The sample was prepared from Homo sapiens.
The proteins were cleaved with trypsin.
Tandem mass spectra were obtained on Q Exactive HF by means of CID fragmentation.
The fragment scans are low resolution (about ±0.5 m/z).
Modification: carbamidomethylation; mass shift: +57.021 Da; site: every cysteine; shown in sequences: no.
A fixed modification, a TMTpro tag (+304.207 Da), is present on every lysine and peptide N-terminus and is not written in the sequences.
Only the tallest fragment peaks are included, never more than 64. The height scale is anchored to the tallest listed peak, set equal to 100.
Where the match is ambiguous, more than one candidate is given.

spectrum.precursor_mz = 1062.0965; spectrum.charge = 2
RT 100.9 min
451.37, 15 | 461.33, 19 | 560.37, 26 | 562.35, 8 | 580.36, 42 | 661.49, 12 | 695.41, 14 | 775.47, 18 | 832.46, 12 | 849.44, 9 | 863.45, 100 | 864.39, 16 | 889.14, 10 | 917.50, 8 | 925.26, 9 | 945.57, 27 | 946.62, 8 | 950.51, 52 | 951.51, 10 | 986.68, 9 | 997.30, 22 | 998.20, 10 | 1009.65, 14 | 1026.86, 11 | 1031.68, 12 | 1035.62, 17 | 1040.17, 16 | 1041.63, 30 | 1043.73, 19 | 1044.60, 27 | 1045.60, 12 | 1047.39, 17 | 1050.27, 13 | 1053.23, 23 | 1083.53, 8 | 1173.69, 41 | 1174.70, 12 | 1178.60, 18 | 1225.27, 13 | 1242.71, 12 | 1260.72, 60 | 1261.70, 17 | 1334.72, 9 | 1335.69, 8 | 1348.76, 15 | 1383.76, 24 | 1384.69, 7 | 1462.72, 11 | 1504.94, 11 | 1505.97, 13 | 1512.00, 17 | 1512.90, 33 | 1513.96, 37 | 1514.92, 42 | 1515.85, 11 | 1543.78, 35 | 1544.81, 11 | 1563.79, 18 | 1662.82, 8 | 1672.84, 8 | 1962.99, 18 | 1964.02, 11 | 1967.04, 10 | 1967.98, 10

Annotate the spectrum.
{"863.45": "y5", "1260.72": "b10", "950.51": "y6", "580.36": "y2", "1173.69": "b9", "1543.78": "b13", "945.57": "b7", "560.37": "b3", "1053.23": "p-H2O++", "461.33": "b2", "1178.60": "y8", "1563.79": "y12", "775.47": "b5", "1261.70": "b10 isotope", "864.39": "y5 isotope", "451.37": "y1", "1348.76": "y10", "695.41": "y3", "661.49": "b4", "1242.71": "b10-H2O", "832.46": "b6", "1174.70": "b9 isotope", "1544.81": "b13 isotope", "1462.72": "y11", "951.51": "y6 isotope", "1672.84": "b14", "562.35": "y2-H2O", "1662.82": "y13", "946.62": "b7 isotope"}

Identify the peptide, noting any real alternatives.
GVVTNGLDLSPADEK [0.99]

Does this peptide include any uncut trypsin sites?
It has none.

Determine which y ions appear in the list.
y1, y2, y3, y5, y6, y8, y10, y11, y12 and y13.

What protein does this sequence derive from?
Neurofilament medium polypeptide (NEFM, P07197), residues 828 to 842.

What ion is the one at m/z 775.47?
The peak at m/z 775.47 is the ion b5, which here means the first 5 residues (GVVTN), charge 1+.